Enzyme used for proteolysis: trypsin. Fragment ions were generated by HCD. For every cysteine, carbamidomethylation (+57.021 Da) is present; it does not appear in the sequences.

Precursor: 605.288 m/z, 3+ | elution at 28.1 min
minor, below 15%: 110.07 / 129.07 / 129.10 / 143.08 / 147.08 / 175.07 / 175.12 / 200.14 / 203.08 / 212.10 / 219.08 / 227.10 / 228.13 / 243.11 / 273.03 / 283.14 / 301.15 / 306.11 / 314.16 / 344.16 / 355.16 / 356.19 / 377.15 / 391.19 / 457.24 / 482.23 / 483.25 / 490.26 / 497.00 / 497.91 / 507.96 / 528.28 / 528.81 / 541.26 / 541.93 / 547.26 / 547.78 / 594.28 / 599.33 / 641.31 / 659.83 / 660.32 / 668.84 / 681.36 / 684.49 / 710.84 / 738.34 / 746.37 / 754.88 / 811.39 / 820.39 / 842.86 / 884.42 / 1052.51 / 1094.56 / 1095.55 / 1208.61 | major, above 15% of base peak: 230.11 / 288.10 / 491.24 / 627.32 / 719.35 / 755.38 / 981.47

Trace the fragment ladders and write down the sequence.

Charge 3+ and m/z 605.288 put the neutral mass of the precursor at 1812.842 Da.

The y series is read from the C-terminus and starts from water plus a proton (19.018):
y1 175.12: +156.10 = R
y3 391.19: +216.07 = a gap, perhaps D + T, or E + S
y4 490.26: +99.07 = V
y5 627.32: +137.06 = H
y6 755.38: +128.06 = Q
y7 884.42: +129.04 = E
y8 981.47: +97.05 = P
y9 1094.56: +113.09 = L/I
y10 1208.61: +114.05 = N
Subtract the last y ion from the whole peptide (MH+): 605.24 = a gap, left open

Here is the b series, read from the N-terminus and starting from a proton (1.007):
b2 175.07: +174.06 = possibly S + S
b3 306.11: +131.04 = M
b4 377.15: +71.04 = A

The complement of y 1208.61 lies 229.10 from b 377.15: a gap, perhaps Q + T

The steps fix {174.06}MA{229.10}NLPEQHV{216.07}R, where a mass stands for residues that they leave open. Any L could be I.

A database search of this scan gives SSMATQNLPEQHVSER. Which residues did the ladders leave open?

- SS: calculated 174.064, observed 174.06
- TQ: calculated 229.106, observed 229.10
- SE: calculated 216.075, observed 216.07
Whole peptide: calculated 1812.842 Da, measured 1812.842.

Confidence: secure
Matched peaks:
| m/z | ion |
|---|---|
| 110.07 | immonium H |
| 147.08 | a2 |
| 175.07 | b2 |
| 175.12 | y1 |
| 200.14 | int(NL-CO) |
| 203.08 | int(MA) |
| 212.10 | int(TQ-H2O) |
| 219.08 | int(SM) |
| 227.10 | int(PE) |
| 228.13 | int(NL) |
| 230.11 | int(TQ) |
| 243.11 | int(QN) |
| 283.14 | int(ATQ-H2O) |
| 288.10 | b3-H2O |
| 301.15 | int(ATQ) |
| 306.11 | b3 |
| 314.16 | y5 2+ |
| 344.16 | int(TQN) |
| 355.16 | int(PEQ) |
| 356.19 | int(QNL) |
| 377.15 | b4 |
| 391.19 | y3 |
| 457.24 | int(TQNL) |
| 482.23 | y8-H2O 2+ |
| 490.26 | y4 |
| 491.24 | y8 2+ |
| 547.26 | y14 3+ |
| 547.78 | y9 2+ |
| 627.32 | y5 |
| 659.83 | y11-H2O 2+ |
| 660.32 | y11-NH3 2+ |
| 668.84 | y11 2+ |
| 710.84 | y12-NH3 2+ |
| 719.35 | y12 2+ |
| 738.34 | y6-NH3 |
| 746.37 | y13-NH3 2+ |
| 754.88 | y13 2+ |
| 755.38 | y6 |
| 811.39 | y14-H2O 2+ |
| 820.39 | y14 2+ |
| 884.42 | y7 |
| 981.47 | y8 |
| 1094.56 | y9 |
| 1208.61 | y10 |